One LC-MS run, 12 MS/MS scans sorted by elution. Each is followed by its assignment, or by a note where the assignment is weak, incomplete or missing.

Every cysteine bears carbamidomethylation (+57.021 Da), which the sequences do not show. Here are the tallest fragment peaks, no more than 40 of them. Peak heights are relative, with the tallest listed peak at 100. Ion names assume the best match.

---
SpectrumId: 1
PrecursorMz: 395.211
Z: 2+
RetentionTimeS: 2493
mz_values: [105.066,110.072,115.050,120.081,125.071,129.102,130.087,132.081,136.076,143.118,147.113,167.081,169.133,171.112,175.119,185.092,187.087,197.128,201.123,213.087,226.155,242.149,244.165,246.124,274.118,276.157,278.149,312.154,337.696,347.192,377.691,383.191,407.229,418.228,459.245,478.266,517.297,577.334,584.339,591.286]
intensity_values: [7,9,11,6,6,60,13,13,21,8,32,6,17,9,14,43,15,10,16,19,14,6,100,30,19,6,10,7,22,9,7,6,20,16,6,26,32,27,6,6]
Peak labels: 147.113 (y1), 244.165 (y2), 407.229 (y3), 478.266 (y4), 577.334 (y5), 337.696 (y6++), 213.087 (b2), 312.154 (b3), 383.191 (b4), 129.102 (y1-H2O), 130.087 (y1-NH3), 226.155 (y2-H2O), 185.092 (a2), 143.118 (VA-CO internal), 169.133 (PV-CO internal), 171.112 (VA internal), 197.128 (PV internal), 136.076 (imm(Y))
Top candidate: DPVAYPK 0.99
Mods: none

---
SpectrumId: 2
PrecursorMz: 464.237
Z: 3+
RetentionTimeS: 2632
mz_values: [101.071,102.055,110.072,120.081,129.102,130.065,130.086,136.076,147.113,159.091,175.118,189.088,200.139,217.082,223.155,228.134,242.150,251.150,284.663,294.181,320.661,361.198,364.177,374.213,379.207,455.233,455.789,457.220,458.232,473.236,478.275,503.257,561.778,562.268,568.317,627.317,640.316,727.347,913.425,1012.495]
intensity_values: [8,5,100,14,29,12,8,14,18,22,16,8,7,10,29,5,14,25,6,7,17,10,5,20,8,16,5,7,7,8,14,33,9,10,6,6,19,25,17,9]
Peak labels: 175.118 (y1), 374.213 (y3), 503.257 (y4), 640.316 (y5), 320.661 (y5++), 727.347 (y6), 364.177 (y6++), 913.425 (y7), 457.220 (y7++), 1012.495 (y8), 627.317 (y10++), 251.150 (b2), 379.207 (b3), 478.275 (b4), 561.778 (y9-H2O++), 562.268 (y9-NH3++), 361.198 (b3-H2O), 223.155 (a2), 458.232 (p-H2O+++), 200.139 (QV-CO internal), 228.134 (QV internal), 242.150 (LQ internal), 101.071 (imm(Q)), 102.055 (imm(E)), 110.072 (imm(H)), 159.091 (imm(W))
Top candidate: HLQVWSHEAQR 0.99
Mods: none

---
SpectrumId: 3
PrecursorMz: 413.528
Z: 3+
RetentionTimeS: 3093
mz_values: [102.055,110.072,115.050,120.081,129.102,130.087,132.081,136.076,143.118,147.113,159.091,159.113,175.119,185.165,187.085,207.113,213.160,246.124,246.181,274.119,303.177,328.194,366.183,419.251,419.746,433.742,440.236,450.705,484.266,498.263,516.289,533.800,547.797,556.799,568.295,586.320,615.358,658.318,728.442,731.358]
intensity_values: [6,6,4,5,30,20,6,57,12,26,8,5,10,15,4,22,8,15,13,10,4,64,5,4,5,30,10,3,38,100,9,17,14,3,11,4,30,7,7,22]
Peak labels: 175.119 (y1), 303.177 (y2), 440.236 (y3), 568.295 (y4), 731.358 (y5), 366.183 (y5++), 450.705 (y6-NH3++), 207.113 (a2), 110.072 (imm(H)), 136.076 (imm(Y)), 159.091 (imm(W))
Top candidate: AYSWYQHQR 0.99
Mods: none

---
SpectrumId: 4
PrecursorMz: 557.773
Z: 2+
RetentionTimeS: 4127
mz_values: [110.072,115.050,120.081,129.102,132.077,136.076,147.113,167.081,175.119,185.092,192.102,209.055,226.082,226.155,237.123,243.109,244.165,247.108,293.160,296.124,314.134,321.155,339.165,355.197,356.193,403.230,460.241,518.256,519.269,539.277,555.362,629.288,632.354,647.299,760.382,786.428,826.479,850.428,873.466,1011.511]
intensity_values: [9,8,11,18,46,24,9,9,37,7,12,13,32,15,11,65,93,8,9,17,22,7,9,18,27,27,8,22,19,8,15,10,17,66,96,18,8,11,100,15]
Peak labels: 175.119 (y1), 519.269 (y4), 632.354 (y5), 850.428 (y7), 786.428 (y7-CH4SO), 247.108 (b2-H2O), 237.123 (a2), 136.076 (imm(Y))
Top candidate: YTAM[+15.9949]LALCR 0.90
Mods: oxidation on M4

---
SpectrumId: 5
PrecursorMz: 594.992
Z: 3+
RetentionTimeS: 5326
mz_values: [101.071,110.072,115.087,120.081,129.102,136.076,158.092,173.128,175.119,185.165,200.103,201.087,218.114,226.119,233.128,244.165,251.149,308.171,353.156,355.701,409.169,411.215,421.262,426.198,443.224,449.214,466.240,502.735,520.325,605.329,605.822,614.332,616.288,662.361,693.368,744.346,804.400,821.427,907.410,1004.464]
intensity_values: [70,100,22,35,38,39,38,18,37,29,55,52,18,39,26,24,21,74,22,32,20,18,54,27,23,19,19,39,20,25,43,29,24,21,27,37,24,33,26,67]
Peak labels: 218.114 (y2), 443.224 (y4), 353.156 (b3), 466.240 (b4), 693.368 (b6), 821.427 (b7), 411.215 (b7++), 614.332 (b11++), 200.103 (y2-H2O), 201.087 (y2-NH3), 426.198 (y4-NH3), 449.214 (b4-NH3), 804.400 (b7-NH3), 605.329 (b11-H2O++), 605.822 (b11-NH3++), 662.361 (b12-NH3++), 101.071 (a1), 226.119 (PQ internal), 251.149 (HI internal), 308.171 (GIH internal), 110.072 (imm(H))
Top candidate: QSHILNQVGIHIPQQA 0.90
Mods: none

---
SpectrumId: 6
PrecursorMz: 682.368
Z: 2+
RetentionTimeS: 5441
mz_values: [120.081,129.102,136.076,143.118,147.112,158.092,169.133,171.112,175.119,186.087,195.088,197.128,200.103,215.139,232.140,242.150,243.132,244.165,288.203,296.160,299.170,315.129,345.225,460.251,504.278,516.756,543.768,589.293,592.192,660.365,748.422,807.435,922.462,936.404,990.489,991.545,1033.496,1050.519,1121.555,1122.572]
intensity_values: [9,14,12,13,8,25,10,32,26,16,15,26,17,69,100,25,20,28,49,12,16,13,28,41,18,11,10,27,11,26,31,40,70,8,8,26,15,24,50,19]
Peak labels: 147.112 (y1), 748.422 (y6), 991.545 (y9), 171.112 (b2), 242.150 (b3), 129.102 (y1-H2O), 143.118 (a2), 136.076 (imm(Y))
Top candidate: VAAMGSVPEVYIK 0.90
Mods: none

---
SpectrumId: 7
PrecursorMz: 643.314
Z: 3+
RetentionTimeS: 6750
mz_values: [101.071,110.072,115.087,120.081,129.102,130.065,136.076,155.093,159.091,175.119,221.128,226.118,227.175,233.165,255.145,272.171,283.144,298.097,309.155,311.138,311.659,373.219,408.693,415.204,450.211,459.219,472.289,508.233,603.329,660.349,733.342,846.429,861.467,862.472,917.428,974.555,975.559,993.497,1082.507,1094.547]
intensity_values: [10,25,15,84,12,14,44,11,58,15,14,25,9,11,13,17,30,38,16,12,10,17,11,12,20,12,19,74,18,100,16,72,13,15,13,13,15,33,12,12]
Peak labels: 175.119 (y1), 272.171 (y2), 373.219 (y3), 472.289 (y4), 603.329 (y5), 660.349 (y6), 846.429 (y7), 993.497 (y8), 1094.547 (y9), 298.097 (b2), 508.233 (b4), 733.342 (b6), 1082.507 (b9), 255.145 (y2-NH3), 415.204 (y7-NH3++), 408.693 (b7-H2O++), 917.428 (b8-H2O), 459.219 (b8-H2O++), 226.118 (PQ internal), 101.071 (imm(Q)), 110.072 (imm(H)), 120.081 (imm(F)), 159.091 (imm(W))
Top candidate: HCPLPQTTFWGMVTPR 0.99
Mods: only the fixed ones

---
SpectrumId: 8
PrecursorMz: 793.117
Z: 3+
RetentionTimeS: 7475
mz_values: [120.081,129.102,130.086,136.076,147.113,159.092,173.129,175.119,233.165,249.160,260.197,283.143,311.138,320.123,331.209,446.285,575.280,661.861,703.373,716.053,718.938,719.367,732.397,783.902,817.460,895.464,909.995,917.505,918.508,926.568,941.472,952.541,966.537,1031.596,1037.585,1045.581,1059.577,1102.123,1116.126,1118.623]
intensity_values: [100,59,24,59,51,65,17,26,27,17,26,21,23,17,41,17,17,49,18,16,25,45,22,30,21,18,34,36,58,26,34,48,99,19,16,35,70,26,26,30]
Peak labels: 147.113 (y1), 260.197 (y2), 718.938 (y12++), 941.472 (b9), 909.995 (b17++), 966.537 (b18++), 1059.577 (b19++), 1116.126 (b20++), 129.102 (y1-H2O), 130.086 (y1-NH3), 1037.585 (y19-H2O++), 1102.123 (y20-H2O++), 159.092 (imm(W))
Top candidate: REELGLAGDLILRPNNGIWIK 0.90
Mods: none

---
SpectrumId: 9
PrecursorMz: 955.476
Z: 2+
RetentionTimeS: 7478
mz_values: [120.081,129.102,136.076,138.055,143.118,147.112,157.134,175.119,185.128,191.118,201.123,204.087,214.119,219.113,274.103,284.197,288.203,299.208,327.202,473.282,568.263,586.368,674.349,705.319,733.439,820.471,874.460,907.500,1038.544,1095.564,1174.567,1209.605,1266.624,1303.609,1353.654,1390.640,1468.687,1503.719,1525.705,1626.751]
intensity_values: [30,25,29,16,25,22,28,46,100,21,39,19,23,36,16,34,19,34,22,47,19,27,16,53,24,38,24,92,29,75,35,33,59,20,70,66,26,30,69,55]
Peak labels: 175.119 (y1), 288.203 (y2), 473.282 (y4), 586.368 (y5), 733.439 (y6), 820.471 (y7), 907.500 (y8), 1038.544 (y9), 1095.564 (y10), 1209.605 (y11), 1266.624 (y12), 1353.654 (y13), 1468.687 (y14), 1525.705 (y15), 1626.751 (y16), 185.128 (b2), 284.197 (b3), 157.134 (a2), 201.123 (VT internal), 274.103 (TGD internal), 120.081 (imm(F))
Top candidate: IAVTGDSGNGMSSFINALR 0.99
Mods: none

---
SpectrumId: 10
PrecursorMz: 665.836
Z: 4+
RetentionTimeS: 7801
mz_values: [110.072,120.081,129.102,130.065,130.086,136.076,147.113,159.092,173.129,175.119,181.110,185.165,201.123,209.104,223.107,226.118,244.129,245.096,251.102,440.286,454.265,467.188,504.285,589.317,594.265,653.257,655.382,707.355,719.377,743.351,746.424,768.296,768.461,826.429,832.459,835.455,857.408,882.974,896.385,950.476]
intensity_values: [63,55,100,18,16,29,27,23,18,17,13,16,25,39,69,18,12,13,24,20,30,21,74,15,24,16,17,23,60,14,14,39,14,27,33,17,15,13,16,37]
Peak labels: 147.113 (y1), 835.455 (y7), 950.476 (y8), 743.351 (b7), 129.102 (y1-H2O), 130.086 (y1-NH3), 719.377 (y13-H2O++), 120.081 (imm(F)), 136.076 (imm(Y))
Top candidate: TINGEDILFAMSTLGFDSYVEPLK 0.60; else another sequence or form 0.40

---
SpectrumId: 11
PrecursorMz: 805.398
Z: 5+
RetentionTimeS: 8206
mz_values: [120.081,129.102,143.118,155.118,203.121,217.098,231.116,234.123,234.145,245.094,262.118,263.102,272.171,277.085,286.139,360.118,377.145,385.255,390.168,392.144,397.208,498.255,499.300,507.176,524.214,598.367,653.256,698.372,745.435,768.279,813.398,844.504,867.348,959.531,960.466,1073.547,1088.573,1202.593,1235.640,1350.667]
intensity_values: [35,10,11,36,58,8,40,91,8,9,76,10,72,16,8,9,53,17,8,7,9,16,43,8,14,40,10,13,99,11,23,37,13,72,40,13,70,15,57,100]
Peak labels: 234.145 (y2), 397.208 (y3), 498.255 (y4), 698.372 (y6), 813.398 (y7), 960.466 (y8), 1073.547 (y9), 1202.593 (y10), 231.116 (b2), 129.102 (y1-H2O), 203.121 (a2), 286.139 (AVD internal), 390.168 (IM[+15.9949]E internal), 120.081 (imm(F))
Top candidate: VMAVDALASSHPLSSPADEIKTPDQIM[+15.9949]ELFDSITYSK 0.90
Mods: oxidation on M27

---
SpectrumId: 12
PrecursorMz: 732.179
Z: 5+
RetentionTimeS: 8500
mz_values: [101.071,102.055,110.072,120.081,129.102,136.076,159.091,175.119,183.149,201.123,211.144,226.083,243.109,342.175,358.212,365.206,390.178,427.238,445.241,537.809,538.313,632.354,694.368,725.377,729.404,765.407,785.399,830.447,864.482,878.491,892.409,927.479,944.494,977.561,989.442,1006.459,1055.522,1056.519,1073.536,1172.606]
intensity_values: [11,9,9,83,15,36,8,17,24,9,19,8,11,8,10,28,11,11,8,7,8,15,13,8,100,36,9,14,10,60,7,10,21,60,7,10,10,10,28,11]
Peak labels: 175.119 (y1), 632.354 (y5), 729.404 (y6), 365.206 (y6++), 830.447 (y7), 944.494 (y8), 1073.536 (y9), 1172.606 (y10), 694.368 (b7), 765.407 (b8), 878.491 (b9), 977.561 (b10), 537.809 (b11++), 1055.522 (y9-H2O), 1056.519 (y9-NH3), 183.149 (PI-CO internal), 211.144 (PI internal), 243.109 (NQ internal), 342.175 (NNL internal), 358.212 (PIF internal), 390.178 (FNQ internal), 445.241 (PIFS internal), 101.071 (imm(Q)), 102.055 (imm(E)), 110.072 (imm(H)), 120.081 (imm(F)), 159.091 (imm(W)), 538.313 (b11++ 13C)
Top candidate: LALMHGAALVPIFSFGENNLFNQVENTPGTWLR 0.90
Mods: none

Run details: This one is from Mus musculus. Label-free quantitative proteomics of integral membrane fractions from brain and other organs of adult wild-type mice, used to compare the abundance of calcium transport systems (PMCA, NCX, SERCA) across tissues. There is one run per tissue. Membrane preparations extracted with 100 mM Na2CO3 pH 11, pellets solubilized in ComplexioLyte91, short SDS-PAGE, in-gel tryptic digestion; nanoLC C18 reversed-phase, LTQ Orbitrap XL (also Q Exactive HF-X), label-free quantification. Conditions of this sample: genotype: wild type; material: intestine; extract: integral membrane fraction (carbonate-extracted); time: adult. For digestion, trypsin was used.